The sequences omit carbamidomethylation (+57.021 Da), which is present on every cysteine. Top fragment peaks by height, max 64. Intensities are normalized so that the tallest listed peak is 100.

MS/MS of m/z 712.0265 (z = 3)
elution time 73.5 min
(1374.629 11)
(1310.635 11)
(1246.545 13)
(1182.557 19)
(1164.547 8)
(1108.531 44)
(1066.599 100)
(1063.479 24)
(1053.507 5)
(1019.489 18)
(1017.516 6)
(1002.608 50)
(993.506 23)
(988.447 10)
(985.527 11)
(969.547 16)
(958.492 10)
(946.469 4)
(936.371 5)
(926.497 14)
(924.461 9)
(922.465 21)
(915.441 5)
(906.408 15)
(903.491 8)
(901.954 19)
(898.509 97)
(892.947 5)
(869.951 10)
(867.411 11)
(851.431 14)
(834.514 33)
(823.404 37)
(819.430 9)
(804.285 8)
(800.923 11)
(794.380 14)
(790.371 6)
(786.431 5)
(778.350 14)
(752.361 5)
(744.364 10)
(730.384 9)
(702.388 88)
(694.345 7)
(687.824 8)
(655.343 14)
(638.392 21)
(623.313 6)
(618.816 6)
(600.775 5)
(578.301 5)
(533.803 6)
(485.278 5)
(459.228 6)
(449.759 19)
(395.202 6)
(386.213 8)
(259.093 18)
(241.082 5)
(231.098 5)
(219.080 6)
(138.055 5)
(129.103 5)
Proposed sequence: AM[+15.9949]LTTLLKEEGHSEAM[+15.9949]GVGK
Estimated confidence: probable, 90%
Modifications: oxidation on M2 and oxidation on M16
Chemical formula: C89H152N24O32S2
Mass error: +6.1 ppm
Matched intensity: 18%
Backbone bonds with an ion: 9 of 19
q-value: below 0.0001
Protein match: FUSE-binding protein 2 / KH-type splicing regulatory protein (BN1205_037620, B6KT44)
Organism: Toxoplasma gondii
Neutral mass: 2133.058 Da
Annotation:
- 901.954: y17 2+
- 851.431: y16 2+
- 926.497: y18-CH4SO 2+
- 794.380: y8
- 1246.545: y12
- 1310.635: y13-CH4SO
- 1374.629: y13
- 958.492: y18 2+
- 869.951: y17-CH4SO 2+
- 744.364: y14 2+
- 988.447: y10
- 819.430: y16-CH4SO 2+
- 924.461: y10-CH4SO
- 687.824: y13 2+
- 219.080: b2
- 578.301: y6
- 892.947: y17-H2O 2+
- 129.103: y1-H2O
Apparently also in the isolation window: DAKDAVAELDGYR [z=2] - y3 395.202, y5 623.313, y6 752.361, y8 922.465, y9 993.506, y10 1108.531

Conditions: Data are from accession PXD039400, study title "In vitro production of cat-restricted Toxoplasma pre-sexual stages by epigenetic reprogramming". Species in the dataset: Homo sapiens and Toxoplasma gondii RH. Experimental condition: strain: RH AP2XII-1 mAID / AP2XI-2 mAID; material: infected human foreskin fibroblast cells; genotype: AP2XII-1 and AP2XI-2 conditional double knockdown (auxin-inducible degron); treatment: indole-3-acetic acid (AP2 depletion); time: 48 h; medium: DMEM with 10% fetal bovine serum. Digest: trypsin. The instrument in this experiment was Q Exactive HF.